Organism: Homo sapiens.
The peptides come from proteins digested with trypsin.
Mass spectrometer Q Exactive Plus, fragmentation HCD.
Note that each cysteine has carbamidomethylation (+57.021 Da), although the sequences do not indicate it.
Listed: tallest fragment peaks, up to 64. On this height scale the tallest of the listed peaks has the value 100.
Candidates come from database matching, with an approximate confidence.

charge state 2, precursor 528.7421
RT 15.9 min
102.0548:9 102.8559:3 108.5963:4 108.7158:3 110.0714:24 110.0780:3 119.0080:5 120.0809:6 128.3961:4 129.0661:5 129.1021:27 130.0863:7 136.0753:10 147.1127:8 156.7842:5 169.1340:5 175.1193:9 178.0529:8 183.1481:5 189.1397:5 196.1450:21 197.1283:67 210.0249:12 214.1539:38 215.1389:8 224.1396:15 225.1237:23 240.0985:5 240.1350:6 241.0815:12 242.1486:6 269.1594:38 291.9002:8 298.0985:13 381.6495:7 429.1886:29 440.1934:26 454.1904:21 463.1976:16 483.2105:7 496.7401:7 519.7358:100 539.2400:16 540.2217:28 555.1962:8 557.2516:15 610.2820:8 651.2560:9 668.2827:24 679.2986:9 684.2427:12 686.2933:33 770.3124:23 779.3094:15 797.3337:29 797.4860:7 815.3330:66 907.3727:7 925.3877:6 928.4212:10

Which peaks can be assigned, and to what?
y2 +HI at 269.1594, y3 +C at 429.1886, y4 +Q at 557.2516, y5 +E at 686.2933, y6 +E at 815.3330, y7 +L at 928.4212, b2 +QL at 242.1486, b7 at 925.3877, b7^2 at 463.1976, y4-H2O at 539.2400, y4-NH3 at 540.2217, y5-H2O at 668.2827, y6-H2O at 797.3337, b2-H2O at 224.1396, b2-NH3 at 225.1237, b4-NH3 at 483.2105, b5-H2O at 610.2820, b6-H2O at 770.3124, b7-H2O at 907.3727, b7-H2O^2 at 454.1904, a2 at 214.1539, precursor-H2O^2 at 519.7358, CH internal at 298.0985, EQCH internal at 555.1962, immonium E at 102.0548, immonium H at 110.0714

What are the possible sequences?
QLEEQCHI (prob. 99%)